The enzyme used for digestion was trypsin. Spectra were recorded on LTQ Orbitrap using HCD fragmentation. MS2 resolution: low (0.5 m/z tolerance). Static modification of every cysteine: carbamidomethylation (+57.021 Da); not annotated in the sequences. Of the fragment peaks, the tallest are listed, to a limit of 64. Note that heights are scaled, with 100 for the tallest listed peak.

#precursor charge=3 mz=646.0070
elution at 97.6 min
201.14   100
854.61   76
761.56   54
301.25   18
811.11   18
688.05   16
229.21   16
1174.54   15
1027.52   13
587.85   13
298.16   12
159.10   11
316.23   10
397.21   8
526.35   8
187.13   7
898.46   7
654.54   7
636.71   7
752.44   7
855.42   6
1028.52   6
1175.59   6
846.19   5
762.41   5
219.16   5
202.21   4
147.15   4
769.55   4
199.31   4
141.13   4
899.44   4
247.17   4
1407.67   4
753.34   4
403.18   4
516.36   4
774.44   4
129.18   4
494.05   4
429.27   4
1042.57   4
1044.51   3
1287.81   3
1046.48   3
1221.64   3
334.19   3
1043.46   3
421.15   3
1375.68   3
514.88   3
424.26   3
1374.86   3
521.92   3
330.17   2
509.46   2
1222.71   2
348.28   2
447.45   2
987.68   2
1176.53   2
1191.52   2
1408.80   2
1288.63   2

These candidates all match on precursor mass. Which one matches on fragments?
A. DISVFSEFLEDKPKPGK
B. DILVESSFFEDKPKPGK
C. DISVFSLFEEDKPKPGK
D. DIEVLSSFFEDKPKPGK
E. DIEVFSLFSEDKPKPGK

Best fit: C
b and y ions matched: 15 for A, 9 for B, 19 for C, 9 for D and 9 for E.

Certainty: confident
Peak annotations: y1-H2O 129.18; y1 147.15; y2-NH3 187.13; a2 201.14; b2 229.21; b3-H2O 298.16; y3 301.25; b3 316.23; b4-H2O 397.21; y4 429.27; y5 526.35; y10^2 587.85; y6 654.54; y12^2 688.05; y13^2 761.56; y7 769.55; y14^2 811.11; y15^2 854.61; y8 898.46; y8 13C 899.44; y9 1027.52; y9 13C 1028.52; y10 1174.54; y10 13C 1175.59; y11 1287.81; y11 13C 1288.63; y12 1374.86; y12 13C 1375.68